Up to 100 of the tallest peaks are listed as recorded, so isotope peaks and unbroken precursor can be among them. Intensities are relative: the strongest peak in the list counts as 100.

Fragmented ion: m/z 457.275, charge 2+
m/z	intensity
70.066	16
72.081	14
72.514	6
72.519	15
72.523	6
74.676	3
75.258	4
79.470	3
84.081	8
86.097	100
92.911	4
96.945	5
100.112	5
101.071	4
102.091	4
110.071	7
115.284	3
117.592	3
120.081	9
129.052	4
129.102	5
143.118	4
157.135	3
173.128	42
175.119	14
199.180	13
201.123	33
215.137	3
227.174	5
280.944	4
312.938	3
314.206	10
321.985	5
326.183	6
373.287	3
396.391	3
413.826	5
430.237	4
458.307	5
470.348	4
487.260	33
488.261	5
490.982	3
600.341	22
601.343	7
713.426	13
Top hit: SLILGSPAR
Match probability: 99%
Not ruled out: none found
Formula: C40H72N12O12; Intensity explained: 67%; Backbone bonds with an ion: 5 of 8; Source protein: Protein YrdA (yrdA, A0A0K2G6T3); Location: 143-151; Observed mass: 912.535 Da; Order not fixed by the main ion series: S1-L2, S6-A8
Assignments: 86.10: immonium L/I; 173.13: a2; 201.12: b2; 487.26: y5; 600.34: y6; 70.07: immonium P; 175.12: y1; 713.43: y7; 199.18: internal LI-CO; 314.21: b3; 601.34: y6 isotope; 326.18: y3-NH3; 488.26: y5 isotope; 227.17: internal LI; 430.24: y4

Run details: The specimen is from Nitrospira moscoviensis. Conditions of this sample: run type: fraction series; strain: M-1; genome: NZ_CP011801.1; material: cells; medium: NOB mineral salts medium with nitrite; setting: membrane bioreactor, steady state; extract: soluble protein fraction, high pH reversed-phase fractionated; fraction: high pH fraction 5. Enzyme used for proteolysis: trypsin. Spectra were acquired on Q Exactive.